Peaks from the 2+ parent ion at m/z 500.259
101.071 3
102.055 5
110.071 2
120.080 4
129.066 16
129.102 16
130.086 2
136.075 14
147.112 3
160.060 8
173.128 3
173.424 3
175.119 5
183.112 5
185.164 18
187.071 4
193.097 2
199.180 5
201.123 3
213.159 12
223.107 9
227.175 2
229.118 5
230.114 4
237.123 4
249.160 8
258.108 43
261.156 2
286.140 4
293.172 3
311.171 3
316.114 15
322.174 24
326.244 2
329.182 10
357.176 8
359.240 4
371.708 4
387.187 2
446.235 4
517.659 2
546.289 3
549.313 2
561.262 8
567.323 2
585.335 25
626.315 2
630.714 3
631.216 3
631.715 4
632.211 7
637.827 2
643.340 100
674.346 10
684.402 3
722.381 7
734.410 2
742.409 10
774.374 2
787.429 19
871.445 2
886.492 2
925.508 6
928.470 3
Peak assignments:
| m/z | ion |
|---|---|
| 175.12 | y1 |
| 546.29 | y4 |
| 643.34 | y5 |
| 322.17 | y5²⁺ |
| 871.45 | y7 |
| 357.18 | b3 |
| 626.32 | y5-NH3 |
| 101.07 | a1 |
| 329.18 | a3 |
| 102.06 | immonium E |
Sequences that fit:
* QLDPEELR, probable, 90%
Modifications: none
Elemental formula: C42H70N12O16
Bonds covered: 4 of 7
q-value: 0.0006
From protein: DNA 3'-5' helicase (CLOSTASPAR_02501, C0CZS4)
Protein positions: 478-485
Taxon: [Clostridium] asparagiforme
Stretches of unproven order: L2-D3, E5-L7

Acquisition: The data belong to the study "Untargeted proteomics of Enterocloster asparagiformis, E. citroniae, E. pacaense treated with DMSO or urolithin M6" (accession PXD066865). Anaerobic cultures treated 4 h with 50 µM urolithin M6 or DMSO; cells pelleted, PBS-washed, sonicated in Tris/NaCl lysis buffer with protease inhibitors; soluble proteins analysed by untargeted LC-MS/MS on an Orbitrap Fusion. Experimental condition: material: cell lysate; treatment: vehicle (DMSO); time: 4 h. Proteolysis was carried out with trypsin. The instrument used was Orbitrap Fusion.